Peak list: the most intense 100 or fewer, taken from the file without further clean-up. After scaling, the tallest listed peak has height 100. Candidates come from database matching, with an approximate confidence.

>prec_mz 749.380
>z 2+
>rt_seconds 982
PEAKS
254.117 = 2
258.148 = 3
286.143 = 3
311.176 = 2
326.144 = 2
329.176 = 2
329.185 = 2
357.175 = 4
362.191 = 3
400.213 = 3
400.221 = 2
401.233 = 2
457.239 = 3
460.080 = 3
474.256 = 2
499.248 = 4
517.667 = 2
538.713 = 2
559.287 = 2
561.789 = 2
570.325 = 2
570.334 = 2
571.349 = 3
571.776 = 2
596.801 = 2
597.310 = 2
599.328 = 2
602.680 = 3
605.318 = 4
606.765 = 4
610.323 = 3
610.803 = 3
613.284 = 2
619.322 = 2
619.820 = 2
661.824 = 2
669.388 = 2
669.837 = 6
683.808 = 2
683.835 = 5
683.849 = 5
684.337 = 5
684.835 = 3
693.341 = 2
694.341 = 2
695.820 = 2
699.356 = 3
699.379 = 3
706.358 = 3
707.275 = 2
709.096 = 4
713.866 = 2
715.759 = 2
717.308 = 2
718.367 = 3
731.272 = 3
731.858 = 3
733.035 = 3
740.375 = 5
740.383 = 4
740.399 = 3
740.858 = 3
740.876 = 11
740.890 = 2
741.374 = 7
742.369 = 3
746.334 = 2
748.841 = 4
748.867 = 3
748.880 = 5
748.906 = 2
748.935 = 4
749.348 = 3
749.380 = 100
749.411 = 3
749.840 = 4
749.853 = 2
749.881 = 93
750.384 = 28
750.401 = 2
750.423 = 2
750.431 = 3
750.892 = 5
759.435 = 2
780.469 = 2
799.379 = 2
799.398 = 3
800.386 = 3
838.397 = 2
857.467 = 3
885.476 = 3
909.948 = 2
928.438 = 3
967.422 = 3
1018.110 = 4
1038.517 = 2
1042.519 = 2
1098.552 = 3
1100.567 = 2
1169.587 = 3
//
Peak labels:
749.380  precursor++
740.876  precursor-NH3++
741.374  precursor-NH3++ 13C
740.375  precursor-H2O++
683.835  b13++
684.337  b13++ 13C
499.248  y4
610.803  b12-NH3++
362.191  y3
457.239  b5
928.438  y8
885.476  b9
799.398  y7
684.835  b13++ 13C2
699.356  b7
1169.587  y11
1098.552  y10
619.322  b12++
713.866  y13++
311.176  b3-H2O
570.325  b6
329.185  b3
613.284  y5
694.341  y6-H2O
400.221  b4
619.820  b12++ 13C
Candidate peptides:
- AKEAGIESVNHTEL: 99%
Bonds covered: 11 of 13
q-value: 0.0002
Residues whose order the peaks leave open: K2-E3, S8-V9

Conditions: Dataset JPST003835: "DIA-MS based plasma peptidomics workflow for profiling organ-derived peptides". The sample was sourced from Mus musculus. Sample conditions: material: liver; extract: endogenous peptide extract. Protease digestion: not performed. What were the spectra measured on? timsTOF HT.